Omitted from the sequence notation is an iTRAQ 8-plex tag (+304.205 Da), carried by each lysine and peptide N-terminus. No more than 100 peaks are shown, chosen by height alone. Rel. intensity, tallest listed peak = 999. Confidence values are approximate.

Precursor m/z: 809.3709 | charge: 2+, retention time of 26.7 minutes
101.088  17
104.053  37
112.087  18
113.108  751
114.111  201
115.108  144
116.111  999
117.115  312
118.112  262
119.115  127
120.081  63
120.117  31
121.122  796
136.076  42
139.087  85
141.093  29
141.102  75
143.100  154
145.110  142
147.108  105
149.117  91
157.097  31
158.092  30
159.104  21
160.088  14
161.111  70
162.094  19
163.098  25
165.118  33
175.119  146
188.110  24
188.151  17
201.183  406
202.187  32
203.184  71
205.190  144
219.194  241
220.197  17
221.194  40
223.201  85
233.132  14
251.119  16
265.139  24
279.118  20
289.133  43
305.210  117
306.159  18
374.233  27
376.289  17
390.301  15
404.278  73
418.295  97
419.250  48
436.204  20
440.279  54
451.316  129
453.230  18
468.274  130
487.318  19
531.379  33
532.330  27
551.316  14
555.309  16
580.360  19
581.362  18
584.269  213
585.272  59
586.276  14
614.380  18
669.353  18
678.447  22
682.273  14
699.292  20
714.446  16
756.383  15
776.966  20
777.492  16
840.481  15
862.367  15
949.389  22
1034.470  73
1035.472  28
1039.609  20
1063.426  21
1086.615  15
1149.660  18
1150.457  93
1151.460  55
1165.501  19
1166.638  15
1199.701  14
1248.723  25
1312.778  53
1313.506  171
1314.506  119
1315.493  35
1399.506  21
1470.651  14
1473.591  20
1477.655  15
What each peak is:
  175.119 y1 +R
  306.159 y2 +M
  453.230 y3 +F
  584.269 y4 +M
  699.292 y5 +D
  862.367 y6 +Y
  949.389 y7 +S
  1063.426 y8 +N
  1150.457 y9 +S
  468.274 b1 +Y
  555.309 b2 +S
  669.353 b3 +N
  756.383 b4 +S
  1034.470 b6 +YD
  1165.501 b7 +M
  158.092 y1-NH3
  289.133 y2-NH3
  436.204 y3-NH3
  682.273 y5-NH3
  440.279 a1
  104.053 imm M
  112.087 imm R-NH3
  136.076 imm Y
  305.210 intact tag
  113.108 tag reporter
  114.111 tag reporter
  115.108 tag reporter
  116.111 tag reporter
  117.115 tag reporter
  118.112 tag reporter
  119.115 tag reporter
  120.117 tag reporter
  121.122 tag reporter
  585.272 y4 13C
  586.276 y4 13C2
  1035.472 b6 13C
  1151.460 y9 13C
Sequences that fit: {"YSNSYDMFMR": 0.99}
Mods: only the fixed ones | Chemical formula: C64[13C]7H104N17[15N]O21S2 | Explained intensity: 60% | Backbone bonds with an ion: 9 of 9

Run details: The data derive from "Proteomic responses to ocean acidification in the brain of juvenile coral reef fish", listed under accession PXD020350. The sample is from Acanthochromis polyacanthus. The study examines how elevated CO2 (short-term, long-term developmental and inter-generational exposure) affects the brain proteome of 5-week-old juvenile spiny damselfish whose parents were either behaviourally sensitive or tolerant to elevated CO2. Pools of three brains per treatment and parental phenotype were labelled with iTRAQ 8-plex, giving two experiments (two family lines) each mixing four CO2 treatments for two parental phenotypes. The sample: material: whole brain; time: juvenile, 5 weeks old; extract: protein, tryptic peptides, SCX fractionated; mixed channels: control and elevated CO2 (short-term, long-term, inter-generational) for sensitive and tolerant parental phenotypes. Proteolysis: trypsin. MS/MS acquired on Q Exactive HF.